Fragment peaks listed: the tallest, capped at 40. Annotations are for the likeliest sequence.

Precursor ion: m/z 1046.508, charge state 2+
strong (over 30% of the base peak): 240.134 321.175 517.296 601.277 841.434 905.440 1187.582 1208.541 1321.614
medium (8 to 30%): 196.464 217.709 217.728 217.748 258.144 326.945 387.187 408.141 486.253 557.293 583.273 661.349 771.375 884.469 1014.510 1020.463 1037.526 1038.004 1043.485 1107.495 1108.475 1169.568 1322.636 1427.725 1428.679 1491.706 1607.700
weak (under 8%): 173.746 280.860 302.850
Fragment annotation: 240.134 [b2-H2O], 258.144 [b2], 321.175 [y3], 387.187 [b3], 486.253 [b4], 517.296 [y5], 583.273 [b5-H2O], 601.277 [b5], 661.349 [y7], 771.375 [b7], 841.434 [y9-CH4SO], 884.469 [b8], 905.440 [y9], 1014.510 [parent-CH4SO²⁺], 1020.463 [y10], 1038.004 [parent-NH3²⁺], 1107.495 [y11], 1169.568 [b11-H2O], 1187.582 [b11], 1208.541 [y12], 1321.614 [y13], 1427.725 [y15-CH4SO]
Peptide: EKEVDGLLTSDPM[Oxidation]GSPVSSK (prob. 99%)
Chemical formula: C87H146N22O35S; Monoisotopic mass: 2091.0042 Da; Bonds covered: 12 of 19; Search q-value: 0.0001; Species: Mus musculus; Stretches of unproven order: E1-K2, G6-L7, P12-M13, G14-S15, P16-V17, S18-K20

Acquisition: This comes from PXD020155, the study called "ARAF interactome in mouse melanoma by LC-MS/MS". Derived from Mus musculus. Recorded for this sample: strain: NRAS-mutated mouse melanoma cells; material: cultured melanoma cells; medium: HAM F-12 with 10% fetal bovine serum; extract: anti-ARAF immunoprecipitation, on-bead tryptic digest. The sample was digested using trypsin. Mass spectrometer: Q Exactive HF-X. Fragmentation method: HCD.